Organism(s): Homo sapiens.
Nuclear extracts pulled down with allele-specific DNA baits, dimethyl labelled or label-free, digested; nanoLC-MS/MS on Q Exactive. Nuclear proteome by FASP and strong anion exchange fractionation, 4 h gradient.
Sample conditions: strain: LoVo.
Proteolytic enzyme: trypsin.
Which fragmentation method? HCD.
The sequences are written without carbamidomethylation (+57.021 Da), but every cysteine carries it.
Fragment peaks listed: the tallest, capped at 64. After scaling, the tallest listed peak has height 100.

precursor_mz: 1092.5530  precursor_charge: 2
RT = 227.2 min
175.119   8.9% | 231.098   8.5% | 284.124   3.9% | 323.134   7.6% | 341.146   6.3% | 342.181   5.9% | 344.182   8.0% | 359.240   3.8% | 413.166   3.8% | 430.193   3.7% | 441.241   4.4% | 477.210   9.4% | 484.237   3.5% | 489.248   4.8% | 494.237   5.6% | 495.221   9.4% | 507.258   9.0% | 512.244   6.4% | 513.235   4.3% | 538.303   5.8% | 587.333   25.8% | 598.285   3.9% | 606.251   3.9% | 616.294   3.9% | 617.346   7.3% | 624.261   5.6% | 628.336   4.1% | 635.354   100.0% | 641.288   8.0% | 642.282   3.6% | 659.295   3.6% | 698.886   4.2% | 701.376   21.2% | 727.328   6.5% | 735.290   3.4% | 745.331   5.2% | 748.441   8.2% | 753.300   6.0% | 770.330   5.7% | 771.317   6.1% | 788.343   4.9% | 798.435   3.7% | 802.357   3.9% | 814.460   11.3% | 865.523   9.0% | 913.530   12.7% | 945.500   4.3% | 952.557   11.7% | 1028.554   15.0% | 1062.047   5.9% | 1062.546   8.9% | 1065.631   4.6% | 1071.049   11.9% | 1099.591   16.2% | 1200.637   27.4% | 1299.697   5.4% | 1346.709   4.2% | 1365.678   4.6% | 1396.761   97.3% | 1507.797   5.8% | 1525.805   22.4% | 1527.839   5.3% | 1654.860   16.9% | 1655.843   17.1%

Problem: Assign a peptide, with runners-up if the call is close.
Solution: [Carbamyl]-EAGTKEEPVTADVINPMALR
Probability correct: 98%

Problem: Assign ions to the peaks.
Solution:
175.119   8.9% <y1> | 231.098   8.5% <?> | 284.124   3.9% <?> | 323.134   7.6% <?> | 341.146   6.3% <?> | 342.181   5.9% <?> | 344.182   8.0% <?> | 359.240   3.8% <y3> | 413.166   3.8% <?> | 430.193   3.7% <?> | 441.241   4.4% <?> | 477.210   9.4% <?> | 484.237   3.5% <int(KEEP)> | 489.248   4.8% <?> | 494.237   5.6% <?> | 495.221   9.4% <?> | 507.258   9.0% <?> | 512.244   6.4% <b5-H2O> | 513.235   4.3% <b5-NH3> | 538.303   5.8% <?> | 587.333   25.8% <y5> | 598.285   3.9% <?> | 606.251   3.9% <?> | 616.294   3.9% <?> | 617.346   7.3% <?> | 624.261   5.6% <?> | 628.336   4.1% <?> | 635.354   100.0% <?> | 641.288   8.0% <b6-H2O> | 642.282   3.6% <?> | 659.295   3.6% <b6> | 698.886   4.2% <y13++> | 701.376   21.2% <y6> | 727.328   6.5% <?> | 735.290   3.4% <?> | 745.331   5.2% <?> | 748.441   8.2% <?> | 753.300   6.0% <?> | 770.330   5.7% <b7-H2O> | 771.317   6.1% <b7-NH3> | 788.343   4.9% <b7> | 798.435   3.7% <?> | 802.357   3.9% <?> | 814.460   11.3% <y7> | 865.523   9.0% <?> | 913.530   12.7% <y8> | 945.500   4.3% <?> | 952.557   11.7% <?> | 1028.554   15.0% <y9> | 1062.047   5.9% <?> | 1062.546   8.9% <?> | 1065.631   4.6% <?> | 1071.049   11.9% <?> | 1099.591   16.2% <y10> | 1200.637   27.4% <y11> | 1299.697   5.4% <y12> | 1346.709   4.2% <?> | 1365.678   4.6% <?> | 1396.761   97.3% <y13> | 1507.797   5.8% <y14-H2O> | 1525.805   22.4% <y14> | 1527.839   5.3% <?> | 1654.860   16.9% <y15> | 1655.843   17.1% <?>

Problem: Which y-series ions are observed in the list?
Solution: y1, y3, y5, y6, y7, y8, y9, y10, y11, y12, y13, y14 and y15.

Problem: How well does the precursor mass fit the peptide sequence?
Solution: The theoretical m/z is 1092.5519, which gives an error of +1.0 ppm.

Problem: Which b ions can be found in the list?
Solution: b6 and b7.